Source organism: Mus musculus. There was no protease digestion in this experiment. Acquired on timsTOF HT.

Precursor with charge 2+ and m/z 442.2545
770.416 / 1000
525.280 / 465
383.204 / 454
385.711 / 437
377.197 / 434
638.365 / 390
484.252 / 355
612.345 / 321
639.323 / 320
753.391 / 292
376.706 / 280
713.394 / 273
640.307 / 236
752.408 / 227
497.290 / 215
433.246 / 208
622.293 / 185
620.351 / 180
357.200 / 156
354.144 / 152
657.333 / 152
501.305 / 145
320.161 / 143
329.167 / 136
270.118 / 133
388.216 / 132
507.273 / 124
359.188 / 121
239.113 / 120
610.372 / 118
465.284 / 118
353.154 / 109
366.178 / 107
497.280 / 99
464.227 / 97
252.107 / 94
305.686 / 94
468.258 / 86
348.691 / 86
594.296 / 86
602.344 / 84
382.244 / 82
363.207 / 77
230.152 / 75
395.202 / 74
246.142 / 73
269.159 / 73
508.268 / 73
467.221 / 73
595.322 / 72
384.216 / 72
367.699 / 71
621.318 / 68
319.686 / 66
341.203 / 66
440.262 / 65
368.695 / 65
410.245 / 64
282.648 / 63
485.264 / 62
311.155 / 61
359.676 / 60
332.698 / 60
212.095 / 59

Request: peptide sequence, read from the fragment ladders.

Precursor m/z = 442.2545, charge = 2+, neutral mass = 882.494 Da.

Beginning at water plus a proton (19.018), read the y ions from the C-terminus:
y2 246.142: +227.124 = a mass that would fit A + R, or L/I + N, or Q + V
y3 383.204: +137.062 = H
y4 484.252: +101.048 = T
y5 612.345: +128.093 = K
y6 713.394: +101.049 = T
y7 770.416: +57.022 = G
The gap from the last y ion to the whole peptide (MH+) is 113.09, which corresponds to L/I

Stepping through the b ions from the N-terminus, beginning from a proton (1.007):
b? 501.305: +500.298 = a gap that this step does not resolve
b? 638.365: +137.060 = H
b? 752.408: +114.043 = N
From the final b ion to the full peptide (MH+, water subtracted): 113.08 = L/I

LGTKTHNL matches; calculated mass 882.492 Da. The masses do not tell L from I, so that choice is not read from the ladders.

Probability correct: 0.99
Assigned peaks:
y(7)	770.42
y(3)	383.20
y(7)++	385.71
y(7)-NH3++	377.20
b(6)	638.37
y(4)	484.25
y(5)	612.35
y(7)-NH3	753.39
b(7)++	376.71
y(6)	713.39
b(7)	752.41
prec-H2O++	433.25
b(6)-H2O	620.35
y(6)++	357.20
b(5)	501.31
int. TH	239.11
int. THN	353.15
y(3)-NH3	366.18
int. HN	252.11
int. TKTH	468.26
y(6)-NH3++	348.69
b(4)-H2O	382.24
int. TK	230.15
y(2)	246.14
y(4)-NH3	467.22
y(5)-NH3	595.32
b(7)-H2O++	367.70
b(6)++	319.69